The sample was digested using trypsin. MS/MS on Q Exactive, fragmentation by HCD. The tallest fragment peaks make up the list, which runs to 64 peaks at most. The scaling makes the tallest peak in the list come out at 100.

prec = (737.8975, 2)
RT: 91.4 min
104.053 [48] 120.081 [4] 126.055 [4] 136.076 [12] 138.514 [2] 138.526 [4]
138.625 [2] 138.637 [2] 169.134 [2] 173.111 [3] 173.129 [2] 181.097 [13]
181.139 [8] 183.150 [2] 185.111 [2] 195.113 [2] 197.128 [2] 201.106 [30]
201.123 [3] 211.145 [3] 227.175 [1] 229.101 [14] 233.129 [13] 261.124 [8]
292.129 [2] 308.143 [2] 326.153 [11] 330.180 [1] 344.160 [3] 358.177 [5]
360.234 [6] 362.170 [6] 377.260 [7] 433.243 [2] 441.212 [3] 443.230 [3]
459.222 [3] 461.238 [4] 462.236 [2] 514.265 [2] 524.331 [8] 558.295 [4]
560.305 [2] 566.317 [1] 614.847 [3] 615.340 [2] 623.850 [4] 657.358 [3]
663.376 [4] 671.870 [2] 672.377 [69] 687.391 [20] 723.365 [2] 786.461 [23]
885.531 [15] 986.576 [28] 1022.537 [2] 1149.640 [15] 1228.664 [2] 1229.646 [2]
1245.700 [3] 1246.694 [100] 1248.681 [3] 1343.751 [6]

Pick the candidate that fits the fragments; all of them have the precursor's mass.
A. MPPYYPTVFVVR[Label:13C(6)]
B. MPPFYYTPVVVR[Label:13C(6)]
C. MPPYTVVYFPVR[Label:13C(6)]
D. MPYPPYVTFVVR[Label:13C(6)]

Choose C, MPPYTVVYFPVR[Label:13C(6)]. b and y ions matched in the spectrum: 9 for A, 8 for B, 14 for C and 7 for D.

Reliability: near certain, 99%
Peaks accounted for: {"y10": 1246.694, "y11++": 672.377, "imm M": 104.053, "a2": 201.106, "y8": 986.576, "y6": 786.461, "y5": 687.391, "y7": 885.531, "y9": 1149.640, "b2": 229.101, "int. PY-CO": 233.129, "imm Y": 136.076, "b3": 326.153, "int. PY": 261.124, "y4": 524.331, "y1": 181.139, "y3": 377.260, "int. PYT": 362.170, "y11": 1343.751, "y3-NH3": 360.234, "int. PPY": 358.177, "int. PYTV": 461.238, "y10++": 623.850, "int. PPYTV": 558.295, "imm F": 120.081, "y11-H2O++": 663.376, "y10-H2O++": 614.847, "int. PYT-H2O": 344.160, "int. PPYT": 459.222, "int. TV": 201.123, "int. PPYTVV": 657.358, "int. PYTVV": 560.305, "int. PP": 195.113, "int. PV-CO": 169.134, "y10-NH3++": 615.340, "int. TV-CO": 173.129, "int. PV": 197.128, "b3-H2O": 308.143, "y9-H2O++": 566.317}